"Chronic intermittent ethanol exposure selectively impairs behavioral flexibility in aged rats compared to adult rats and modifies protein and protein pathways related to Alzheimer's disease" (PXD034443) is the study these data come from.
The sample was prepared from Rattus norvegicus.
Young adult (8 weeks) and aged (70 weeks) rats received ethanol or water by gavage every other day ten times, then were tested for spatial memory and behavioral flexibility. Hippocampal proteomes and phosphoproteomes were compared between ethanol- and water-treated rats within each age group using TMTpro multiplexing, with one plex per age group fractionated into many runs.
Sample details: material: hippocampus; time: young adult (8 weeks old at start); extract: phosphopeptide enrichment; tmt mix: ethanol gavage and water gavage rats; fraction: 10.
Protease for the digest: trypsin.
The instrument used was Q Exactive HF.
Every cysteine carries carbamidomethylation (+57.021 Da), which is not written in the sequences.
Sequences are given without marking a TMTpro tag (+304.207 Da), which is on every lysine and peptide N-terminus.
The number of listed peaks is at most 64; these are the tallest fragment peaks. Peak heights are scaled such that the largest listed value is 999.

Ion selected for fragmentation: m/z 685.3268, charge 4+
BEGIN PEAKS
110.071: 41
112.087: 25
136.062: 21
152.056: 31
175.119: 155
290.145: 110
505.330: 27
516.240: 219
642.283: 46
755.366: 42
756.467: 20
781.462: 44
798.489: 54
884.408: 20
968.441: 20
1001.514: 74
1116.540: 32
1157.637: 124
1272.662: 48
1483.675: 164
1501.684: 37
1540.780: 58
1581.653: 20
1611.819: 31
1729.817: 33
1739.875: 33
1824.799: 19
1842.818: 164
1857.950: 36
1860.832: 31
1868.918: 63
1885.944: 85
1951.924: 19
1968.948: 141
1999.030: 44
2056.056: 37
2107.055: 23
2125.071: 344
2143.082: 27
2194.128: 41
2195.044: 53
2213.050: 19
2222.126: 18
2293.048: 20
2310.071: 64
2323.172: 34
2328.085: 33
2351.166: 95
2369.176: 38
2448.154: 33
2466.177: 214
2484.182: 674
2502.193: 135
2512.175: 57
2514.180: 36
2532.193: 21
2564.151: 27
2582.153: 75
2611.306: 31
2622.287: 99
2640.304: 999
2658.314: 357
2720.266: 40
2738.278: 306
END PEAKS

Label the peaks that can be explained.
175.119 → y1 +R
290.145 → y2 +D
516.240 → y4 +PE
1581.653 → y13
505.330 → b2 +SL
798.489 → b4 +HR
1157.637 → b7 +PFD
1272.662 → b8 +D
1885.944 → b13
1999.030 → b14 +L
2056.056 → b15 +G
2564.151 → b19
642.283 → y6-98
755.366 → y7-98
884.408 → y8-98
1483.675 → y13-98
1842.818 → y16-98
781.462 → b4-17
1540.780 → b10-17
1611.819 → b11-17
1739.875 → b12-17
1868.918 → b13-17
2125.071 → b16-98
2222.126 → b17-98
2351.166 → b18-98
2466.177 → b19-98
1857.950 → a13
2738.278 → precursor
110.071 → H immonium
112.087 → R-17 immonium

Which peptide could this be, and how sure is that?
SLHRPFDDREAQELGS[+79.9663]PEDR [confident]

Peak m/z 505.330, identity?
The peak at m/z 505.330 is assigned to b2, which represents the first 2 residues (SL), charge 1+.

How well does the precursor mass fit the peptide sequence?
The calculated value is m/z 685.3268, and the resulting error is 0.0 ppm.

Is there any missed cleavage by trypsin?
1 left uncut: after R9.